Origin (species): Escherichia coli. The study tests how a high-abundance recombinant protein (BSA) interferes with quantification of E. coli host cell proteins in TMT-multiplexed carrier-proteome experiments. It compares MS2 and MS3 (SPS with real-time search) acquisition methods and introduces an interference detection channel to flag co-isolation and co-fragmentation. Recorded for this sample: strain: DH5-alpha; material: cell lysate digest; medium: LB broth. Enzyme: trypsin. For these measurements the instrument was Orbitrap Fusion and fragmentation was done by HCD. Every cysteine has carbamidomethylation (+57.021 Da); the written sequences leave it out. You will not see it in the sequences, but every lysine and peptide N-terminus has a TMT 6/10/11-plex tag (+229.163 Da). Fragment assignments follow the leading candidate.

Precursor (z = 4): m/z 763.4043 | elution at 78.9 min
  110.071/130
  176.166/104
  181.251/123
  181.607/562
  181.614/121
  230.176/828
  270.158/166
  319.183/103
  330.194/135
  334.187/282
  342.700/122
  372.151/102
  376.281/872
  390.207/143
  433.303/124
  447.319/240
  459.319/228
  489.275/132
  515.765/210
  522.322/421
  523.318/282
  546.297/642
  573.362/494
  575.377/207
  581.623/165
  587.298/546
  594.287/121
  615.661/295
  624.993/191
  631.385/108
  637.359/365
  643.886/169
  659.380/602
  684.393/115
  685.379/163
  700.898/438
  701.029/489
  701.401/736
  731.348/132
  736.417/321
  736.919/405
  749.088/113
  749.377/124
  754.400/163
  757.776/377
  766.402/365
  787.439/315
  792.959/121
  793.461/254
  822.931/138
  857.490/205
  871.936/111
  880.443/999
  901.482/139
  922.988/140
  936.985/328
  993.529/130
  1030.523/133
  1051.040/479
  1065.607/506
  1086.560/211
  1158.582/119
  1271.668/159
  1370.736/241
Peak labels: H immonium = 110.07 | y(3)++ = 319.18 | internal-QNE = 372.15 | y(1)+ = 376.28 | b(1)+ = 390.21 | b(2)+ = 489.28 | y(2)+ = 523.32 | b(3)+ = 546.30 | y(3)-CH4SO+ = 573.36 | b(13)+++ = 587.30 | b(14)+++ = 624.99 | a(4)+ = 631.39 | y(3)+ = 637.36 | b(4)+ = 659.38 | b(16)+++ = 701.03 | y(4)-NH3+ = 749.38 | b(11)++ = 754.40 | y(4)+ = 766.40 | b(5)+ = 787.44 | b(12)++ = 822.93 | b(13)-NH3++ = 871.94 | b(13)++ = 880.44 | b(6)+ = 901.48 | b(14)++ = 936.99 | b(15)++ = 993.53 | b(7)+ = 1030.52 | b(16)++ = 1051.04 | b(17)++ = 1086.56 | b(8)+ = 1158.58 | b(9)+ = 1271.67 | b(10)+ = 1370.74
Interpretation: CVGIQNEQLVHHDIIDAIENM(+15.99)K - 0.99
Modified residues: oxidation on M21 | Chemical formula: C125[13C]8H218N34[15N]2O41S2 | Precursor mass error: +4.9 ppm | Share of listed intensity explained: 52% | Species: Escherichia coli